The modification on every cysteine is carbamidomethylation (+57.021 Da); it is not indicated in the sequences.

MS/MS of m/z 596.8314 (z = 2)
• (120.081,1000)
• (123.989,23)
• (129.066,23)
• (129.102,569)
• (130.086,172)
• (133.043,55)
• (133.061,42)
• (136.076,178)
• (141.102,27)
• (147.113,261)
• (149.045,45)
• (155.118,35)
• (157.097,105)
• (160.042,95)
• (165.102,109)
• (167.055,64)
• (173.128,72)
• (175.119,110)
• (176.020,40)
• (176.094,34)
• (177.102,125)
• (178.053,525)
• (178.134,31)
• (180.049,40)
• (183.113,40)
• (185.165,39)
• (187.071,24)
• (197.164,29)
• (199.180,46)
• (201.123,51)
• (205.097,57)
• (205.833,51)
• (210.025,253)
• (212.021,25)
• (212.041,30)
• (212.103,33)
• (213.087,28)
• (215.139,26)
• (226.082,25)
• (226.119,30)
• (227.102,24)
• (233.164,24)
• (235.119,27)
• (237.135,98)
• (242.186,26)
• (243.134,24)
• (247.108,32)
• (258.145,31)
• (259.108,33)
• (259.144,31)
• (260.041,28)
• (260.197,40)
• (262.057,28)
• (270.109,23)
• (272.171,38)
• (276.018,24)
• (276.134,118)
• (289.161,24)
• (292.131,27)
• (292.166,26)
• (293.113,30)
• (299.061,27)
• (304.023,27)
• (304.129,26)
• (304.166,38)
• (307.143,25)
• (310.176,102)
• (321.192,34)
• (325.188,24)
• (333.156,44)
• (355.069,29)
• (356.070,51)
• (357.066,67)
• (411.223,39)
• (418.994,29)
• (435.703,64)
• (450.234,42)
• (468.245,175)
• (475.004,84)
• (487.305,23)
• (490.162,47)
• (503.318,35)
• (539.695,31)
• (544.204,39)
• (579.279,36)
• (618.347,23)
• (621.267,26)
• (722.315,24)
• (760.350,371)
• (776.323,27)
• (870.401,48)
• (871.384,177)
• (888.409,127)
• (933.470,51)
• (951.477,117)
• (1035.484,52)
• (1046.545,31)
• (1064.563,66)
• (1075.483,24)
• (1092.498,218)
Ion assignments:
| m/z | ion |
|---|---|
| 120.081 | Imm-F |
| 129.102 | y1-H2O |
| 130.086 | y1-NH3 |
| 147.113 | y1 |
| 242.186 | b2 |
| 260.197 | y2 |
| 503.318 | y5 |
| 618.347 | y6 |
| 933.470 | b9 |
| 951.477 | y9 |
| 1046.545 | b10 |
| 1064.563 | y10 |
Putative peptide: KLGFEDGSVLK
Match probability: 65%
Runners-up: none in contention
Neutral mass: 1191.648 Da

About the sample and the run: Taxon: Homo sapiens. Conditions of this sample: material: oocyte (single cell); time: germinal vesicle stage; treatment: none (immature). The proteins were cleaved with trypsin. Acquired on Q Exactive HF with HCD.